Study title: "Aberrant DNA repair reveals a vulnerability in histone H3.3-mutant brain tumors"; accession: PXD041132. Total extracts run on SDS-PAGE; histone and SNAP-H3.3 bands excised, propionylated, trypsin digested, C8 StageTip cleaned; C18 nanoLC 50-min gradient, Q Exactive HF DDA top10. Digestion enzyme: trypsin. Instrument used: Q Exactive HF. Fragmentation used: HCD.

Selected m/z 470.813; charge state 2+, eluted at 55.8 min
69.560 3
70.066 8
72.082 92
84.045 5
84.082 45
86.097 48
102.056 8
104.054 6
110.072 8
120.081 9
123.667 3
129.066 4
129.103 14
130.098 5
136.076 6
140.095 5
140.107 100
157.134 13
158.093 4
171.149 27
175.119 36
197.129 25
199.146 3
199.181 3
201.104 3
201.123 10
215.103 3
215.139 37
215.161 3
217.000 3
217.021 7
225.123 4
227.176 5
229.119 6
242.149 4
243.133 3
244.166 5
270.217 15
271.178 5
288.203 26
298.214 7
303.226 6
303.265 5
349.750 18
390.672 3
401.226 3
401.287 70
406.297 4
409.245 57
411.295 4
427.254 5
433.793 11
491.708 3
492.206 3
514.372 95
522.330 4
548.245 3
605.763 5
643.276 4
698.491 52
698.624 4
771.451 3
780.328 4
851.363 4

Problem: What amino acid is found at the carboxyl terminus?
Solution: That is arginine (R).

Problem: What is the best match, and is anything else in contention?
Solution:
1. EIK(+56.03)ILLR: strong

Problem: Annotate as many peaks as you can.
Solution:
* 175.12 = y1
* 288.20 = y2
* 401.29 = y3
* 514.37 = y4
* 698.49 = y5
* 349.75 = y5^2
* 243.13 = b2
* 427.25 = b3
* 158.09 = y1-NH3
* 271.18 = y2-NH3
* 225.12 = b2-H2O
* 409.25 = b3-H2O
* 522.33 = b4-H2O
* 102.06 = a1
* 215.14 = a2
* 199.18 = int(IL-CO)
* 227.18 = int(IL)
* 270.22 = int(IK(+56.03)-CO)
* 298.21 = int(IK(+56.03))
* 411.30 = int(IK(+56.03)I)
* 84.05 = immonium E-H2O
* 86.10 = immonium L/I

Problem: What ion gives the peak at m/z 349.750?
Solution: m/z 349.750 is labelled y5^2, which refers to the last 5 residues (KILLR), charge 2+.